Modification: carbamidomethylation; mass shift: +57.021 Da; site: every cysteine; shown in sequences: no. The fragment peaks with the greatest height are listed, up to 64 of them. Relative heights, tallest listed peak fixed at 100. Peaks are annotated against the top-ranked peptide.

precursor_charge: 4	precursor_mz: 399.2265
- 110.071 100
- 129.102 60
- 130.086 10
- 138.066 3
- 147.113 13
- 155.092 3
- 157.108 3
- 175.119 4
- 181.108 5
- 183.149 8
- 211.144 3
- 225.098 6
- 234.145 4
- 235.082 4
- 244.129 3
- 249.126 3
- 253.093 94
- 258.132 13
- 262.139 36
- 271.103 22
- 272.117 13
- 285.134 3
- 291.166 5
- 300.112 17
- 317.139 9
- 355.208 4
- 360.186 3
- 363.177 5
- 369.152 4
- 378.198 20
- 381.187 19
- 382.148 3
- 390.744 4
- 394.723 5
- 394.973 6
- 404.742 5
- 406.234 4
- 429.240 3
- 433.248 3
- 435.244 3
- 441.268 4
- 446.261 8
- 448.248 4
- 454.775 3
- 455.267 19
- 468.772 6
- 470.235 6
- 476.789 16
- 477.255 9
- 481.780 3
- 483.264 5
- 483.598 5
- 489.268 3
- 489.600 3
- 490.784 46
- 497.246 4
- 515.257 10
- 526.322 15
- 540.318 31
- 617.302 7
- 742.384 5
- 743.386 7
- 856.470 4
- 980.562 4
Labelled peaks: 110.071 -> imm(H); 129.102 -> y1-H2O; 490.784 -> b9(2+); 540.318 -> b10(2+); 378.198 -> y4; 381.187 -> internal VHSG; 455.267 -> b8(2+); 147.113 -> y1; 258.132 -> y5(2+); 515.257 -> y5; 130.086 -> y1-NH3; 446.261 -> b8-H2O(2+); 394.973 -> precursor-NH3(4+); 225.098 -> internal HS; 483.598 -> b14(3+) isotope; 404.742 -> b7(2+); 483.264 -> b14(3+); 291.166 -> y3; 394.723 -> precursor-H2O(4+); 980.562 -> b9; 234.145 -> y2; 406.234 -> b11(3+); 497.246 -> y5-H2O; 355.208 -> b6(2+); 369.152 -> internal HSGS; 481.780 -> b9-H2O(2+); 249.126 -> y5-H2O(2+); 435.244 -> b12(3+); 360.186 -> y4-H2O
Leading candidate: RPRPTTVTAVHSGSK
Confidence: 0.99
Modified residues: none
Error: +1.4 ppm
Share of listed intensity explained: 55%
Backbone bonds with an ion: 9 of 14
Protein match: Calcium/calmodulin-dependent protein kinase type 1D (CAMK1D, Q8IU85)
Position in protein: 371-385

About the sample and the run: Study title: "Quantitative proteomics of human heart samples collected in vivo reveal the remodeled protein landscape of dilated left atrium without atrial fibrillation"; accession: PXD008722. organism=Homo sapiens. Recorded for this sample: material: right atrium biopsy; clinical group: mitral valve regurgitation; fraction: 11. Cleaved with trypsin. Spectra were recorded on Q Exactive using HCD fragmentation.